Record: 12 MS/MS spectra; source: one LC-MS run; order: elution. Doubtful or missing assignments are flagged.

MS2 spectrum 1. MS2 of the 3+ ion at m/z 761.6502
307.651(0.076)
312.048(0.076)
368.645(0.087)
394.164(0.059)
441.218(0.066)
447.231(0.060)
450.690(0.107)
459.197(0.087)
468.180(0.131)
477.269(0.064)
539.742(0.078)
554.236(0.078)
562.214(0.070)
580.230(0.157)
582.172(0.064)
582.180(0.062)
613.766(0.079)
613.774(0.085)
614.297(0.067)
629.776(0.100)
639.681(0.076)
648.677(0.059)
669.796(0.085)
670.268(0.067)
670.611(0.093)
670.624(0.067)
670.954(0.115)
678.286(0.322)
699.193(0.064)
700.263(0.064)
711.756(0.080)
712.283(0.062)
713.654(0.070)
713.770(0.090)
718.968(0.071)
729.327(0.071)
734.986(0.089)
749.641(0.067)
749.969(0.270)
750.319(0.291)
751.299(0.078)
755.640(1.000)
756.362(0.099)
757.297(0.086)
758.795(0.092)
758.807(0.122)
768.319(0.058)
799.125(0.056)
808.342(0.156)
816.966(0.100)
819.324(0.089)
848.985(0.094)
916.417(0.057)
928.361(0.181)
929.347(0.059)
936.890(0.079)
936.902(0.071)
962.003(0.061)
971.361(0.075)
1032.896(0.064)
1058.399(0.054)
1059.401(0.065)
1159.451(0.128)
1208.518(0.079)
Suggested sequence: ESGHGNSVC(cam)PVTSNY(ph)HSSQR - 0.90
PTMs: carbamidomethylation on C9 and phosphorylation on Y15 | Chemical formula: C88H136N31O37PS | Theoretical neutral mass: 2281.9172 Da | Intensity explained: 46% | Source protein: Sentrin-specific protease 2 (SENP2, Q9HC62)
Assigned peaks:
  307.65 y5++
  468.18 b5
  554.24 b11-NH3++
  580.23 y9++
  614.30 y5
  629.78 y10++
  670.61 y17+++
  678.29 y11++
  750.32 b8-H2O
  751.30 b8-NH3
  755.64 parent-H2O+++
  768.32 b8
  928.36 b9
  936.89 y16++
  971.36 y7
  1058.40 y8
  1059.40 y8 iso1
  1159.45 y9
  1208.52 b12-NH3

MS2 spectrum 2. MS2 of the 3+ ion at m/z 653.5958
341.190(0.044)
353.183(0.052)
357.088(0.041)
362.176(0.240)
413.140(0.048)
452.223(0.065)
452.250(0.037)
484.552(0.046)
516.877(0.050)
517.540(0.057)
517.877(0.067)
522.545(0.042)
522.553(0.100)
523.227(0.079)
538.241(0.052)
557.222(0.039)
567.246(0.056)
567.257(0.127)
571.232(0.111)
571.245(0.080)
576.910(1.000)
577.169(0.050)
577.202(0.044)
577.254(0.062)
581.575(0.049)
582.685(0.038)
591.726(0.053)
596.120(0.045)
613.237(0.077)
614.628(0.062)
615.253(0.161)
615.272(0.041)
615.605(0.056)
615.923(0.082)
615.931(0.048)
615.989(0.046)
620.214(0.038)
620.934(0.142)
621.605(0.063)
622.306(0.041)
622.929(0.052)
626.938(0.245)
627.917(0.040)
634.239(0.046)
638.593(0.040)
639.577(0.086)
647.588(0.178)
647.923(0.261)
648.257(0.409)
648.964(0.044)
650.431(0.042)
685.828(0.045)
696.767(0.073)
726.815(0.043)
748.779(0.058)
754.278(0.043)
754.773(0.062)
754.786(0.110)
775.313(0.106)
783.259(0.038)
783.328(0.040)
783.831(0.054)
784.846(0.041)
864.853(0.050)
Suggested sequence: DDYPSRGY(ph)SDRDGYGR - 0.85 or other - 0.15
PTMs: phosphorylation on Y8 | Chemical formula: C78H112N25O33P | Theoretical neutral mass: 1957.7592 Da | Intensity explained: 54% | Source protein: RNA-binding motif protein, X chromosome (RBMX, P38159)
Assigned peaks:
  341.19 internal PSR
  362.18 y6++
  452.22 y4
  522.55 y13+++
  567.26 y5
  576.91 y14+++
  613.24 y10++
  615.25 y15+++
  620.93 parent-H3PO4+++
  647.59 parent-H2O+++
  647.92 parent-NH3+++
  648.26 parent-NH3+++ iso1
  696.77 b11++
  754.28 b12++
  754.77 b12++ iso1
  783.33 y13++
  783.83 y13++ iso1
  864.85 y14++

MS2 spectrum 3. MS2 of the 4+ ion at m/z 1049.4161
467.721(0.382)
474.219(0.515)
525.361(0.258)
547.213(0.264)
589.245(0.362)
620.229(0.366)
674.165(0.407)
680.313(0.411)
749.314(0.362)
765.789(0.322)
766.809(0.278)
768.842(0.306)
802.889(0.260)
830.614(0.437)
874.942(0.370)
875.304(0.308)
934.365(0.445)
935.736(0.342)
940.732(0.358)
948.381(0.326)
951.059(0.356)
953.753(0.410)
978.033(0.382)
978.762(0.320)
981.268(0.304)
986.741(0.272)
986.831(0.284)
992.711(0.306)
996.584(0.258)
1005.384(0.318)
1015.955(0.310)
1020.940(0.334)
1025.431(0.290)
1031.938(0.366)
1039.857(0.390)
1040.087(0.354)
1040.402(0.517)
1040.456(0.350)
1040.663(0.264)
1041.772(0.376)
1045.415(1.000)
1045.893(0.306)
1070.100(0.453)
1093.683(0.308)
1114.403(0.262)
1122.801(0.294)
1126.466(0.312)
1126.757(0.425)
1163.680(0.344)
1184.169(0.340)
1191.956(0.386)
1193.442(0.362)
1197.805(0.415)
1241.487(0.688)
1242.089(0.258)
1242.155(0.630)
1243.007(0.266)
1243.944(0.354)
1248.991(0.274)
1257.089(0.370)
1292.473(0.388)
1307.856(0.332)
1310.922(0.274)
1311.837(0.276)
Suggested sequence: not identified

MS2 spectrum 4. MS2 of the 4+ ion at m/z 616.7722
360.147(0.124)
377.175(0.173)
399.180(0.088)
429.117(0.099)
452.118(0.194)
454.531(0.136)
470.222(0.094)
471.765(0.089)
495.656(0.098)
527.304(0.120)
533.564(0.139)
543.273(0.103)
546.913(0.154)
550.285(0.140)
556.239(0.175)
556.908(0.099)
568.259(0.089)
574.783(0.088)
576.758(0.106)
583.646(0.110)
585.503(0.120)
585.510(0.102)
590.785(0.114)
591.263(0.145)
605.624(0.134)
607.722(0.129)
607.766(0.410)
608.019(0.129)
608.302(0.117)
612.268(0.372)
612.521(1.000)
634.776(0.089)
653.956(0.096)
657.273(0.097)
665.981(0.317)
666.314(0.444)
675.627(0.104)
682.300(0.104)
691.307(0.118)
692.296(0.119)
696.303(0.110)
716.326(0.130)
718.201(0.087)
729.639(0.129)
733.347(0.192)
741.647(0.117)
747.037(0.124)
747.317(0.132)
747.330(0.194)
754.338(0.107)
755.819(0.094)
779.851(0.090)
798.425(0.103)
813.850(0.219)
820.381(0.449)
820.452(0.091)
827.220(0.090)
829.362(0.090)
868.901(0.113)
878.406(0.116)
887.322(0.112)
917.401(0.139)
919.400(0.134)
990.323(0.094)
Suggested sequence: QPY(ph)PSRPPFDNQHSQDLDSR - 0.85 or other - 0.15
PTMs: phosphorylation on Y3 | Chemical formula: C102H151N32O38P | Theoretical neutral mass: 2463.0605 Da | Intensity explained: 40% | Source protein: Tight junction protein 1 (TJP1, Q07157)
Assigned peaks:
  360.15 y3-NH3
  377.18 y3
  452.12 b3-NH3
  470.22 y8-H2O++
  591.26 y10-H2O++
  612.27 parent-H2O++++
  612.52 parent-NH3++++
  665.98 y17+++
  666.31 y17+++ iso1
  716.33 y6-NH3
  733.35 y6
  779.85 y13++
  813.85 b13-H2O++
  820.38 y7

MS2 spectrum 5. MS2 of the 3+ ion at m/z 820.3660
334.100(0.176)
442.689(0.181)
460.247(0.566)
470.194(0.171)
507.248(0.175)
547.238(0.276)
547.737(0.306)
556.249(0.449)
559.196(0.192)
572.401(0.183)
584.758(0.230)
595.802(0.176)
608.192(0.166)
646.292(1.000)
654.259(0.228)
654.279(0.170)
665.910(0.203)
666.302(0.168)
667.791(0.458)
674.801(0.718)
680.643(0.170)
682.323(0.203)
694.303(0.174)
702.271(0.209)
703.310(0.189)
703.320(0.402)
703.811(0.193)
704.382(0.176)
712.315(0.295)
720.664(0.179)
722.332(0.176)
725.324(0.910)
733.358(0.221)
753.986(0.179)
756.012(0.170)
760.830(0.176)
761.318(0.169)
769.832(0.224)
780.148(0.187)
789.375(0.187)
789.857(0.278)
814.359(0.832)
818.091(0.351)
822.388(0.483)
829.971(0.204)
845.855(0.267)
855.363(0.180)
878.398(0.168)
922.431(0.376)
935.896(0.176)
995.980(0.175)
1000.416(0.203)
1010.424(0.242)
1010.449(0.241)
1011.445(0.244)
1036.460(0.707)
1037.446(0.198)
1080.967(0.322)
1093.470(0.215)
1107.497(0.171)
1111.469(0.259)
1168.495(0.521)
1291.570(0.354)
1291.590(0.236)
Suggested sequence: RASGLS(ph)TEGATGPSADTSGSELDGR - 0.45 or RAS(ph)GLSTEGATGPSADTSGSELDGR - 0.30 or RASGLST(ph)EGATGPSADTSGSELDGR - 0.15
Source protein: Neuroepithelial cell-transforming gene 1 protein (NET1, Q7Z628)
Assigned peaks for the leading candidate:
  460.25 y4
  470.19 b9++
  507.25 b11-H3PO4++
  547.24 b11-H2O++
  547.74 b11-NH3++
  556.25 b11++
  584.76 b12++
  646.29 y13++
  666.30 y14-NH3++
  667.79 b14-H2O++
  674.80 y14++
  703.31 b15-H2O++
  703.81 b15-NH3++
  712.32 b15++
  725.32 y15++
  733.36 y7
  760.83 y16++
  761.32 b16-NH3++
  769.83 b16++
  814.36 parent-H2O+++
  855.36 b18-NH3++
  935.90 b20++
  1000.42 b21++
  1010.42 b10
  1036.46 y10
  1093.47 b11-H2O
  1107.50 y11
  1111.47 b11
  1168.50 b12
  1291.57 y13

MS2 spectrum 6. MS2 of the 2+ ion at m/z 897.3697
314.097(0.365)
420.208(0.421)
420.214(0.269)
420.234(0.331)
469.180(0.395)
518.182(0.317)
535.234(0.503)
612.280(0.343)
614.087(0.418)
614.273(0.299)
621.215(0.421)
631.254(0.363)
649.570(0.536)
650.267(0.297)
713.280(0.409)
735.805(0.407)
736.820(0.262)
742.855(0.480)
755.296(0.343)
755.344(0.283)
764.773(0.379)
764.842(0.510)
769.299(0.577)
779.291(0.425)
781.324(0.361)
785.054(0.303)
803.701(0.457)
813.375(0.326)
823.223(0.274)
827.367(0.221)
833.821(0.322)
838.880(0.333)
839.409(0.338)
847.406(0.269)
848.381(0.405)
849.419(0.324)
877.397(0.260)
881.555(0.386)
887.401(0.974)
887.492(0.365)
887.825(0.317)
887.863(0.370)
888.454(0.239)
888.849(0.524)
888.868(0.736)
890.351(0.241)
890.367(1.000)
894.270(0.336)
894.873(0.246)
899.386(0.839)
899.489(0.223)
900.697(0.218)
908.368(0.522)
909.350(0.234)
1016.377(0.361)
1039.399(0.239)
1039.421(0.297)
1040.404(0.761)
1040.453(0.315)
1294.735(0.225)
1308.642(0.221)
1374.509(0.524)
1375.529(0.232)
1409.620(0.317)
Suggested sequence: KGAY(ph)AAIMEEDDEGSK - 0.90
PTMs: phosphorylation on Y4 | Chemical formula: C71H113N18O32PS | Theoretical neutral mass: 1792.7227 Da | Intensity explained: 18% | Source protein: Chromodomain-helicase-DNA-binding protein 8 (CHD8, Q9HCK8)
Assigned peaks:
  420.21 y4
  535.23 y5
  650.27 y6
  755.34 b7
  769.30 y13++
  779.29 y7
  848.38 parent-H3PO4++
  888.85 parent-NH3++
  890.35 y8-H2O
  1039.40 y9
  1374.51 b12

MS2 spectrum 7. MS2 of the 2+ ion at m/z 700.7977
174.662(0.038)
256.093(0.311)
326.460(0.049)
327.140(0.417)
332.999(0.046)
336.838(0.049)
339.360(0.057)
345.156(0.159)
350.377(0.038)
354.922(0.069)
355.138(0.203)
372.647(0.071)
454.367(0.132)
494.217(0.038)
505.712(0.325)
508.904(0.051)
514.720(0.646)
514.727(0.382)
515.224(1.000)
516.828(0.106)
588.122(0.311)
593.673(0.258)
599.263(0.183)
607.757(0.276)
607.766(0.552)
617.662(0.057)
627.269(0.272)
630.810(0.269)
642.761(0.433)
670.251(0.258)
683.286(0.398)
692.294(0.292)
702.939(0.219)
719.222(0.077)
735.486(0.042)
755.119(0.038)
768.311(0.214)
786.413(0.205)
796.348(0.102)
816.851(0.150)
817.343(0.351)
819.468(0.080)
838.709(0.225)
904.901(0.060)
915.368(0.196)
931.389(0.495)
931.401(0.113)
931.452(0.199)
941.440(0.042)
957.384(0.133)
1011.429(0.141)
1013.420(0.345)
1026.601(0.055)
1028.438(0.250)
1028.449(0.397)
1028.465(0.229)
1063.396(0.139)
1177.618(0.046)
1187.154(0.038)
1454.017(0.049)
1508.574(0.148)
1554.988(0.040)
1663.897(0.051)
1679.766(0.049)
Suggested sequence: EGWPNSPY(ph)GVSK - 0.90
PTMs: phosphorylation on Y8 | Chemical formula: C60H86N15O22P | Theoretical neutral mass: 1399.5809 Da | Intensity explained: 30% | Source protein: Carbonyl reductase [NADPH] 3 (CBR3, O75828)
Assigned peaks:
  345.16 a3
  355.14 b3-H2O
  505.71 y9-H2O++
  514.73 y9++
  599.26 y10-NH3++
  607.77 y10++
  627.27 y11-H2O++
  692.29 parent-NH3++
  817.34 y7
  931.39 y8
  1011.43 y9-NH3
  1028.45 y9

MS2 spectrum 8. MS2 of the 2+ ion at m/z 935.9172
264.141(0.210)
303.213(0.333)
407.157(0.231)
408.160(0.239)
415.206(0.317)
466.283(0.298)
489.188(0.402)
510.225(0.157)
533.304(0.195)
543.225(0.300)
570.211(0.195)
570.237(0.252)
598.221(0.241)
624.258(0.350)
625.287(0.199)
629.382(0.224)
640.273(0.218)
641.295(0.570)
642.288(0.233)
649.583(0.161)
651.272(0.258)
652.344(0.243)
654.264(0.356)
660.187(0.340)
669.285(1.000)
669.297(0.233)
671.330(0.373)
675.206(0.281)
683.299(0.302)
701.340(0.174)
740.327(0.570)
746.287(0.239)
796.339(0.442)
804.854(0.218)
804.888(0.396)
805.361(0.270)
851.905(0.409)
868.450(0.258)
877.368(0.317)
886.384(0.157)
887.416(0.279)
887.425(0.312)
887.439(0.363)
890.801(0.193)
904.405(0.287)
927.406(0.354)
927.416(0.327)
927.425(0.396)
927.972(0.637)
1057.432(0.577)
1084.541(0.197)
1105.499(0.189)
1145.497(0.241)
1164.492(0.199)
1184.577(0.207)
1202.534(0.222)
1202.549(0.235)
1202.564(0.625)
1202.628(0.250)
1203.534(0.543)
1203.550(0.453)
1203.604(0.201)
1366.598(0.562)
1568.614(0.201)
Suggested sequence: VYENYPTY(ph)DLTERK - 0.98
PTMs: phosphorylation on Y8 | Chemical formula: C81H120N19O30P | Theoretical neutral mass: 1869.8186 Da | Intensity explained: 31% | Source protein: Protein DEK (DEK, P35659)
Assigned peaks:
  303.21 y2
  407.16 internal YEN
  489.19 b4-NH3
  533.30 y4
  641.30 a5
  651.27 b5-H2O
  669.29 b5
  683.30 y10++
  740.33 y11++
  796.34 y12-NH3++
  804.85 y12++
  805.36 y12++ iso1
  877.37 y13-H2O++
  886.38 y13++
  927.41 parent-NH3++
  1105.50 y8
  1202.55 y9
  1568.61 b12

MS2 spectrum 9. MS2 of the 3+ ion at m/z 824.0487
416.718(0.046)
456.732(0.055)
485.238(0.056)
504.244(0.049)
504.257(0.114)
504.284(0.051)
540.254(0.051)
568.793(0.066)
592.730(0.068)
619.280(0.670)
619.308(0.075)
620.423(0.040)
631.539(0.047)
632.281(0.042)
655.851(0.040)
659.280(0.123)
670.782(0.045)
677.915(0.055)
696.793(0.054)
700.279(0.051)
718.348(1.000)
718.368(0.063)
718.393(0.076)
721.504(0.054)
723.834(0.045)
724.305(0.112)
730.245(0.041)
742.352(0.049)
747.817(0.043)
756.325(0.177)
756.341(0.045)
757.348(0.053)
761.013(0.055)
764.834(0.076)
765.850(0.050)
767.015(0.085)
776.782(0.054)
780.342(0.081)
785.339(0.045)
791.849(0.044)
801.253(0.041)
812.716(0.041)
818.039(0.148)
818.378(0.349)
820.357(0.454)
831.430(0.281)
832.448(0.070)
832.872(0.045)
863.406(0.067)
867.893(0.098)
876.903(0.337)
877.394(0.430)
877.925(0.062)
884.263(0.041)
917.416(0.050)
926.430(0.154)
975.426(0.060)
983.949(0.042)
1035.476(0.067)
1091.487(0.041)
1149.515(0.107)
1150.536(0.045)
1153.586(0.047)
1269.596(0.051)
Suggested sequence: TATQTGHTLLEDY(ph)QIVDNSQR - 0.90
PTMs: phosphorylation on Y13 | Chemical formula: C100H161N30O41P | Theoretical neutral mass: 2469.1173 Da | Intensity explained: 62% | Source protein: Spartin (SPART, Q8N0X7)
Assigned peaks:
  485.24 b5-H2O
  504.26 y4
  568.79 b11-NH3++
  619.28 y5
  659.28 y10++
  718.35 y6
  747.82 b13-NH3++
  756.33 b13++
  780.34 y12++
  818.04 parent-H2O+++
  818.38 parent-NH3+++
  820.36 b14++
  831.43 y7
  867.89 b15-H2O++
  876.90 b15++
  917.42 b16-H2O++
  926.43 b16++
  975.43 b17-NH3++
  983.95 b17++
  1149.52 y19++
  1153.59 b11

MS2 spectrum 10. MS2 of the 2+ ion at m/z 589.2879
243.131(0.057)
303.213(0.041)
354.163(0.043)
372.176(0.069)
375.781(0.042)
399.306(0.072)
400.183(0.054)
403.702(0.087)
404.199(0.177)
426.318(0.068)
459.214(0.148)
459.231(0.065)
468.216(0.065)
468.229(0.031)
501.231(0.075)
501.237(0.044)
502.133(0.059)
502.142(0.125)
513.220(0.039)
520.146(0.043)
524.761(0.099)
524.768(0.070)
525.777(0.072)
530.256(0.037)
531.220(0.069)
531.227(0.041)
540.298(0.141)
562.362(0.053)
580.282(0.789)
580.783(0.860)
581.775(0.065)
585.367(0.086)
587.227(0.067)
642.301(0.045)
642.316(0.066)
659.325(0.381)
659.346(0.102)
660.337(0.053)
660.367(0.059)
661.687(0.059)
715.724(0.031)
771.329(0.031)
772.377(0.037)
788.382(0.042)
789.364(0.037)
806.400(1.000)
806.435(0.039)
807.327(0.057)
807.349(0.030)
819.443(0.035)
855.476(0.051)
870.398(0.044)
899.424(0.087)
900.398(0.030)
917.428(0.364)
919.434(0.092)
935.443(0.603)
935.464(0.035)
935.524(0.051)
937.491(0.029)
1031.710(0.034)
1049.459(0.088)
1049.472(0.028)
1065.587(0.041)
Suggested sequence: ELEFY(ph)LRK - 0.99
PTMs: phosphorylation on Y5 | Chemical formula: C52H81N12O17P | Theoretical neutral mass: 1176.5580 Da | Intensity explained: 67% | Source protein: Small ribosomal subunit protein eS8 (RPS8, P62241)
Assigned peaks:
  243.13 b2
  303.21 y2
  354.16 b3-H2O
  372.18 b3
  403.70 y5++
  459.21 y6-H2O++
  468.23 y6++
  501.24 b4-H2O
  502.14 internal EFY(ph)-H2O
  513.22 internal Y(ph)LR
  520.15 internal EFY(ph)
  524.77 y7++
  540.30 parent-H3PO4++
  580.28 parent-H2O++
  580.78 parent-NH3++
  642.30 y4-NH3
  659.33 y4
  789.36 y5-NH3
  806.40 y5
  917.43 y6-H2O
  935.44 y6

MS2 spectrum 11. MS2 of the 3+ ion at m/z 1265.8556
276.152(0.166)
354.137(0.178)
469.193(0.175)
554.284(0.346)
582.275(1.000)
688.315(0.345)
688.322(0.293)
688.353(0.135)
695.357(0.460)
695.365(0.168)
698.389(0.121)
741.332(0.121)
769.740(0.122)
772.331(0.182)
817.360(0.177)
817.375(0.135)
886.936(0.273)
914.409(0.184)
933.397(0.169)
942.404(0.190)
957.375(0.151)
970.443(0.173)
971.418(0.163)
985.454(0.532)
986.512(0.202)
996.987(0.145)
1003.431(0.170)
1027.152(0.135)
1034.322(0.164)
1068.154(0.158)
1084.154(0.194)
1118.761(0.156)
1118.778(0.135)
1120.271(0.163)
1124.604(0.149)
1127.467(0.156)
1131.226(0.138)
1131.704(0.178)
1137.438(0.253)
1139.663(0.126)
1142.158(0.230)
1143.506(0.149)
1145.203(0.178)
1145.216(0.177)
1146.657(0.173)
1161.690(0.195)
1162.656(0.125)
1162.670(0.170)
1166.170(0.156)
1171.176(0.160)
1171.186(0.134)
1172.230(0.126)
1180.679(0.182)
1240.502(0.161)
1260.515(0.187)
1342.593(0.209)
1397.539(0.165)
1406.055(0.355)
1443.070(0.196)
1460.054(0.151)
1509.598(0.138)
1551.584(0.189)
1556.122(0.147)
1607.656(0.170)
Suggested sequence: (pyro)-QLEDILSTY(ph)C(cam)VDNNQGGPGEDGAQGEPAEPEDAEK - 0.55 or other - 0.45
Assigned peaks:
  276.15 y2
  469.19 b4
  554.28 a5
  582.28 b5
  688.32 y6
  695.36 b6
  817.36 y7
  933.40 y19-NH3++
  985.45 y9
  1607.66 y30++

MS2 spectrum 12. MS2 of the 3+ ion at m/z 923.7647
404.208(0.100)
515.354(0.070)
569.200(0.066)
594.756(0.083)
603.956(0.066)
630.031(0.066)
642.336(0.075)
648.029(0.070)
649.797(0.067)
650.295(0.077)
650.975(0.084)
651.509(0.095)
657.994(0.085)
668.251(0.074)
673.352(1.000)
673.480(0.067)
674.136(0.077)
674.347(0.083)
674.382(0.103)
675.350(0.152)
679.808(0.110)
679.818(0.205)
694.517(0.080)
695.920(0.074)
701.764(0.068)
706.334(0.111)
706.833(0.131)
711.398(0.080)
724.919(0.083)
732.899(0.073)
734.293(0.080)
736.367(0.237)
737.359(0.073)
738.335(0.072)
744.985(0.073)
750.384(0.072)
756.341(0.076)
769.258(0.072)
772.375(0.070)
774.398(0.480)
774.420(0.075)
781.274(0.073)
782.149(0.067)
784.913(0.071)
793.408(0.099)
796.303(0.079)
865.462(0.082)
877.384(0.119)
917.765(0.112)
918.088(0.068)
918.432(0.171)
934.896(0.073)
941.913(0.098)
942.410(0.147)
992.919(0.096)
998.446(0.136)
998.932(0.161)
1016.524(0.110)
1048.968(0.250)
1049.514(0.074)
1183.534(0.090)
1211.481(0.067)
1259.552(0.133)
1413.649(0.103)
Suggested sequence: KPEDSPSDDDVLIVY(ph)ELTPTAEQK - 0.90
PTMs: phosphorylation on Y15 | Chemical formula: C117H186N27O48P | Theoretical neutral mass: 2768.2681 Da | Intensity explained: 49% | Source protein: E3 SUMO-protein ligase RanBP2 (RANBP2, P49792)
Assigned peaks:
  404.21 y3
  649.80 b12++
  650.30 b12++ iso1
  673.35 y6
  679.82 y11++
  706.33 b13++
  706.83 b13++ iso1
  736.37 y12++
  774.40 y7
  877.38 b15++
  917.77 parent-H2O+++
  918.09 parent-NH3+++
  941.91 b16++
  942.41 b16++ iso1
  998.45 b17++
  1016.52 y9
  1048.97 b18++
  1183.53 b21++
  1259.55 y10

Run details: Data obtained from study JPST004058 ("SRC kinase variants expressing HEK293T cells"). Sample: Homo sapiens. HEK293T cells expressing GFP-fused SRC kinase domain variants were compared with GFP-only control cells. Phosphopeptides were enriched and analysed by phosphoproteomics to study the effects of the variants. Sample details: strain: HEK293T; material: cell lysate; extract: TiO2 phosphopeptide enrichment. Proteolytic enzyme: trypsin.